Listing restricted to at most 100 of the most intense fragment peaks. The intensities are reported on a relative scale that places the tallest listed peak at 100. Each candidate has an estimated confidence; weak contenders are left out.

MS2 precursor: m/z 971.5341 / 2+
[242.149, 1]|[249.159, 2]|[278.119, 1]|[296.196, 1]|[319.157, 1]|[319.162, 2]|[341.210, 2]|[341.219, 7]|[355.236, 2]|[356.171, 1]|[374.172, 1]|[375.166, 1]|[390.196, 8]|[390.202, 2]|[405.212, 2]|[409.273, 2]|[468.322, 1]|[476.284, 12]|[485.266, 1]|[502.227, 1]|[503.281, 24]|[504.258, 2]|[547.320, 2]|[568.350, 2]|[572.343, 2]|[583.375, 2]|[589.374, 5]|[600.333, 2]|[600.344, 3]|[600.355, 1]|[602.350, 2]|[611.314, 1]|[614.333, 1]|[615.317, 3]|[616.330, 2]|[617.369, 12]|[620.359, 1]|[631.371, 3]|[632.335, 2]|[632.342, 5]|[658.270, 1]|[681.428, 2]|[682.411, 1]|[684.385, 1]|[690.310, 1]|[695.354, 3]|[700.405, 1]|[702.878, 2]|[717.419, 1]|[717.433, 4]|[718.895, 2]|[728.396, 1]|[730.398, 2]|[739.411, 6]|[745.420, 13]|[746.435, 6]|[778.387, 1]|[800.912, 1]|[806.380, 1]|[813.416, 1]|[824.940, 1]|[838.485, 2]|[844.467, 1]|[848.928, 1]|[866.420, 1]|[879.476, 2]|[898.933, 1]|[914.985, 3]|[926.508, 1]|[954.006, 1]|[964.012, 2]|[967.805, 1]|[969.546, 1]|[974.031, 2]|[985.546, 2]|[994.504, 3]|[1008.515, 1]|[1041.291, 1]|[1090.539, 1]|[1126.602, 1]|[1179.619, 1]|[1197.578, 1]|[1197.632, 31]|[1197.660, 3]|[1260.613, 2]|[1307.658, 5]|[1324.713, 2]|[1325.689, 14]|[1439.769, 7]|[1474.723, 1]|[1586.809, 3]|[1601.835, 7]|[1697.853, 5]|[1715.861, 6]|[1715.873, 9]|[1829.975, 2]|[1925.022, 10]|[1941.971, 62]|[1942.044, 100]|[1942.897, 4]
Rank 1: LLNYIQPDFVHVLAN(deam)GK - likely, 70% or other - unlikely, 30%
Measured neutral mass: 1941.054 Da
Fragment ions:
  319.162 y3
  390.196 y4
  503.281 y5
  602.350 y6
  739.411 y7
  838.485 y8
  985.546 y9
  1197.632 y11
  1325.689 y12
  1601.835 y14
  1715.873 y15
  914.985 y16^2+
  341.219 b3
  617.369 b5
  745.420 b6
  1439.769 b12
  1179.619 y11-H2O
  1697.853 y15-H2O
  600.344 b5-NH3
  728.396 b6-NH3
  589.374 a5
  717.433 a6
  1942.044 precursor
  405.212 internal YIQ
  695.354 internal PDFVHV

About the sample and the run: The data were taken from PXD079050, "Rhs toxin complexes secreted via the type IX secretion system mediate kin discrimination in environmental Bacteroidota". The material is from Chryseobacterium nematophagum. The digest was prepared with trypsin. The mass spectrometer was timsTOF HT.